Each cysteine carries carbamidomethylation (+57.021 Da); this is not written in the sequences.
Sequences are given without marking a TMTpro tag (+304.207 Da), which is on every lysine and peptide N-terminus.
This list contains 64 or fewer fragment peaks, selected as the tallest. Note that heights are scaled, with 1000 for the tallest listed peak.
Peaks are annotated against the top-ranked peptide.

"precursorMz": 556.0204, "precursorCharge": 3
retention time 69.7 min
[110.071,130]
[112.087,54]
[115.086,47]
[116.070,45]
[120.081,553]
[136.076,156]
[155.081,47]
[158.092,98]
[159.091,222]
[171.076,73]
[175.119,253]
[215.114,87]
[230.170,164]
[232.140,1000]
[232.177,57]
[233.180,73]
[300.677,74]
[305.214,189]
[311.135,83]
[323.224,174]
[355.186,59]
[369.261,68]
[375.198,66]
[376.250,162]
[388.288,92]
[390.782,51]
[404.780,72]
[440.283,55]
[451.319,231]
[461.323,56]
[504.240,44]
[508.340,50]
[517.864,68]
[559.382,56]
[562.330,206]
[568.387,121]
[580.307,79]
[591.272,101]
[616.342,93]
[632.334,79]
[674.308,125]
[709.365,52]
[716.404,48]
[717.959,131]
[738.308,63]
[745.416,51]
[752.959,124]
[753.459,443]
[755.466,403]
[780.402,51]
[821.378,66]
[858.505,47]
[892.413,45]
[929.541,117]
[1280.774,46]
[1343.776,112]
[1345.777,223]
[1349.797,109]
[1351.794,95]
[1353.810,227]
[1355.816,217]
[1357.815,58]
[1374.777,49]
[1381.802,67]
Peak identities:
immonium R-NH3 112.087
y1-NH3 158.092
y1 175.119
y2-NH3 215.114
y2 232.140
intact tag 305.214
b1^2 369.261
b2^2 404.780
b3^2 461.323
b4^2 517.864
b5-H2O^2 559.382
b5^2 568.387
y6 632.334
b8^2 717.959
y7 745.416
y8 858.505
y9 929.541
Call: KALLTLADGR
Probability correct: 0.99
Other contenders: none close
Molecular formula: C62[13C]14H134N16[15N]4O20
Intensity explained: 30%
Bonds covered: 7 of 9
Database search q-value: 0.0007
From protein: Annexin A3 (ANXA3, P12429)
Protein positions: 154-163
Protein's organism: Homo sapiens
Observed mass: 1665.039 Da
Stretches of unproven order: L6-D8

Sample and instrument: Taxon: Homo sapiens. Digestion of the proteins employed trypsin. Acquisition: HCD on Orbitrap Exploris 480.